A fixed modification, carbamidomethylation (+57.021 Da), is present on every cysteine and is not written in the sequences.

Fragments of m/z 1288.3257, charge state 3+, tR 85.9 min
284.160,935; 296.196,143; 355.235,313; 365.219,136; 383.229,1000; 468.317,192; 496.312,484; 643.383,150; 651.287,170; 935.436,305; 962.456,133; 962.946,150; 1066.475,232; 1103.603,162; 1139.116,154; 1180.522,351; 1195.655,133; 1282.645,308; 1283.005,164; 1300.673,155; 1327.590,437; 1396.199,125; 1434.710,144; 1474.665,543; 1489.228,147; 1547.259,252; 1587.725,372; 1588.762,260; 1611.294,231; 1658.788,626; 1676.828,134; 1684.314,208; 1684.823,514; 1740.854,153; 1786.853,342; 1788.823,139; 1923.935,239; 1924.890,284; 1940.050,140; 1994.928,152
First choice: SPVVIFKDADLDKVVELAHQALFFNMGQVCTAGSR (high)
Error: +0.2 ppm
Explained intensity: 78%
Bond coverage: 18 of 34
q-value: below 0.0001
Precursor neutral mass: 3861.955 Da
Residues whose order the peaks leave open: S1-V3, K7-D8, A9-D10, L11-D12, K13-L17, G27-V29, C30-R35
Ions assigned:
284.160,935 b3; 296.196,143 int. PVV; 355.235,313 a4; 365.219,136 b4-H2O; 383.229,1000 b4; 468.317,192 a5; 496.312,484 b5; 643.383,150 b6; 651.287,170 y6; 935.436,305 y9; 962.456,133 y17++; 962.946,150 unassigned; 1066.475,232 y10; 1103.603,162 unassigned; 1139.116,154 unassigned; 1180.522,351 y11; 1195.655,133 unassigned; 1282.645,308 parent-NH3+++; 1283.005,164 unassigned; 1300.673,155 b12; 1327.590,437 y12; 1396.199,125 y25++; 1434.710,144 unassigned; 1474.665,543 y13; 1489.228,147 y27++; 1547.259,252 unassigned; 1587.725,372 y14; 1588.762,260 unassigned; 1611.294,231 unassigned; 1658.788,626 y15; 1676.828,134 unassigned; 1684.314,208 y30++; 1684.823,514 y30++ isotope; 1740.854,153 y31++; 1786.853,342 y16; 1788.823,139 unassigned; 1923.935,239 unassigned; 1924.890,284 unassigned; 1940.050,140 b18; 1994.928,152 y18

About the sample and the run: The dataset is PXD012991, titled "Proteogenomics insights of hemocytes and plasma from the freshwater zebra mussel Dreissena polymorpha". Species of origin: Dreissena polymorpha. The peptides come from proteins digested with trypsin. Measured on Q Exactive.